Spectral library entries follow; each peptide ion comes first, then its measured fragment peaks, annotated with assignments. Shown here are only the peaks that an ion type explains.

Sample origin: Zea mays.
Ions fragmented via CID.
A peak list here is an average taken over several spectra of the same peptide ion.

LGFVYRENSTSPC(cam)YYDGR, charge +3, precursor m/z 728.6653
peak 465.685 / 85 <y7++>
peak 509.199 / 33 <y8++>
peak 510.224 / 20 <y4>
peak 533.756 / 18 <b9++>
peak 575.279 / 33 <b10-H2O++>
peak 618.797 / 34 <b11-H2O++>
peak 627.797 / 16 <b11++>
peak 673.282 / 33 <y5>
peak 736.402 / 10 <b6>
peak 833.314 / 27 <y6>
peak 884.362 / 32 <y14++>
peak 930.368 / 100 <y7>
peak 933.893 / 12 <y15++>
peak 934.394 / 18 <y15++ 13C>
peak 1007.422 / 13 <y16++>
peak 1017.391 / 25 <y8>
peak 1035.944 / 30 <y17++>
peak 1167.559 / 12 <b10>
peak 1236.571 / 7 <b11-H2O>
peak 1254.596 / 21 <b11>
ID confidence: high

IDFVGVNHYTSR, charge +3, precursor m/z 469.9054
peak 235.104 / 15 <internal DF-CO>
peak 263.098 / 13 <internal DF>
peak 363.192 / 17 <y3>
peak 389.179 / 10 <y6++>
peak 419.180 / 8 <internal DFVG>
peak 467.222 / 35 <y8++>
peak 516.757 / 32 <y9++>
peak 526.254 / 39 <y4>
peak 590.292 / 17 <y10++>
peak 647.802 / 27 <y11++>
peak 663.311 / 38 <y5>
peak 760.329 / 11 <y6-NH3>
peak 777.352 / 90 <y6>
peak 876.416 / 17 <y7>
peak 916.411 / 15 <y8-NH3>
peak 933.440 / 100 <y8>
peak 1032.505 / 19 <y9>
ID confidence: high

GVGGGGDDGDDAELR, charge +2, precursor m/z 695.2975
peak 288.197 / 10 <y2>
peak 417.239 / 7 <y3>
peak 488.275 / 16 <y4>
peak 500.205 / 5 <b7>
peak 531.712 / 6 <y10++>
peak 560.222 / 11 <y11++>
peak 579.726 / 6 <y12-H2O++>
peak 588.732 / 21 <y12++>
peak 603.300 / 23 <y5>
peak 608.235 / 17 <y13-H2O++>
peak 615.225 / 9 <b8>
peak 617.243 / 100 <y13++>
peak 666.776 / 16 <y14++>
peak 686.281 / 40 <prec-H2O++>
peak 718.326 / 19 <y6>
peak 775.347 / 49 <y7>
peak 787.274 / 5 <b10>
peak 890.373 / 41 <y8>
peak 1005.400 / 22 <y9>
peak 1062.418 / 23 <y10>
peak 1119.439 / 24 <y11>
peak 1176.464 / 13 <y12>
peak 1233.482 / 34 <y13>
ID confidence: high

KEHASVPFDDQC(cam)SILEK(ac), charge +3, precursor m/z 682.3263
peak 300.147 / 40 <y2-H2O>
peak 413.230 / 19 <y3-H2O>
peak 431.241 / 35 <y3>
peak 475.171 / 9 <internal PFDD>
peak 553.260 / 11 <b5>
peak 624.343 / 10 <a6>
peak 627.777 / 22 <b11++>
peak 634.322 / 31 <b6-H2O>
peak 652.331 / 53 <b6>
peak 676.639 / 9 <prec-NH3+++>
peak 707.794 / 15 <b12++>
peak 742.305 / 24 <b13-H2O++>
peak 742.805 / 25 <b13-NH3++>
peak 746.835 / 8 <y12++>
peak 751.308 / 39 <b13++>
peak 791.393 / 10 <y6>
peak 798.842 / 28 <b14-H2O++>
peak 799.346 / 37 <b14-NH3++>
peak 807.851 / 51 <b14++>
peak 855.894 / 15 <b15-NH3++>
peak 864.392 / 78 <b15++>
peak 864.895 / 100 <b15++ 13C>
peak 919.908 / 12 <b16-H2O++>
peak 920.408 / 16 <b16-NH3++>
peak 928.916 / 44 <b16++>
peak 1011.478 / 11 <b9>
peak 1126.509 / 11 <b10>
ID confidence: high

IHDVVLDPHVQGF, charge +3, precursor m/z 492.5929
peak 251.146 / 30 <b2>
peak 334.181 / 15 <internal PHV>
peak 366.174 / 58 <b3>
peak 437.242 / 25 <a4>
peak 465.242 / 53 <b4>
peak 513.766 / 30 <b9++>
peak 519.258 / 100 <internal PHVQG>
peak 536.306 / 13 <a5>
peak 546.297 / 15 <b5-H2O>
peak 563.299 / 23 <b10++>
peak 564.306 / 61 <b5>
peak 655.846 / 49 <b12++>
peak 667.317 / 27 <y6-NH3>
peak 677.381 / 17 <b6>
peak 684.337 / 42 <y6>
peak 792.414 / 84 <b7>
peak 799.375 / 14 <y7>
ID confidence: high